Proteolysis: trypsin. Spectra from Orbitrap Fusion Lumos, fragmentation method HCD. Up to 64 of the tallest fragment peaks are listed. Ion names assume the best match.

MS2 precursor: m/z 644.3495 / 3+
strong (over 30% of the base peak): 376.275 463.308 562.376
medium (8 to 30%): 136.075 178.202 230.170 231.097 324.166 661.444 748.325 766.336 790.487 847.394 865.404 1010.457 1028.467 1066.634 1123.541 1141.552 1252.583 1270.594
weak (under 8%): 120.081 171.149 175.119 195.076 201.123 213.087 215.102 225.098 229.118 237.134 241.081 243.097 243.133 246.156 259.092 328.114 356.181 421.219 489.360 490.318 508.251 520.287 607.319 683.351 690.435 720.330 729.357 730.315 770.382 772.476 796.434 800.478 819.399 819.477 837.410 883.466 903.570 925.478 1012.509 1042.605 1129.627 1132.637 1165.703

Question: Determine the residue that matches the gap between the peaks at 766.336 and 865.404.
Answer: Difference 99.068, in line with valine (V) (residue mass 99.068).

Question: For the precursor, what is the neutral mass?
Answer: 1930.027 Da, the result of (m/z minus 1.00728) times 3.

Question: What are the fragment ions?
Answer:
y1 +K(tmt)	376.275
y2 +S	463.308
y3 +V	562.376
y4 +V	661.444
y5 +E	790.487
y6 +L	903.570
y7 +Y	1066.634
y8 +V	1165.703
b2 +EE	259.092
b7	766.336
b8 +V	865.404
b9 +Y	1028.467
b10 +L	1141.552
b11 +E	1270.594
y5-H2O	772.476
b2-H2O	241.081
b3-H2O	328.114
b7-H2O	748.325
b8-H2O	847.394
b9-H2O	1010.457
b10-H2O	1123.541
b11-H2O	1252.583
a2	231.097
a8	837.410
internal EV-CO	201.123
internal SH	225.098
internal EV	229.118
internal HV	237.134
internal LE	243.133
internal VSH	324.166
internal PVSH	421.219
internal PVSHV	520.287
internal PVSHVY	683.351
imm Y	136.075
tag ion	230.170

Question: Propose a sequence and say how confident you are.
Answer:
1. EESPVSHVYLEVVSK(tmt)	99%

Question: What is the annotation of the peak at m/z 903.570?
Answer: m/z 903.570 represents y6, namely the last 6 residues (LEVVSK), charge 1+.

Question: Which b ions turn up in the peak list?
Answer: b2, b7, b8, b9, b10 and b11.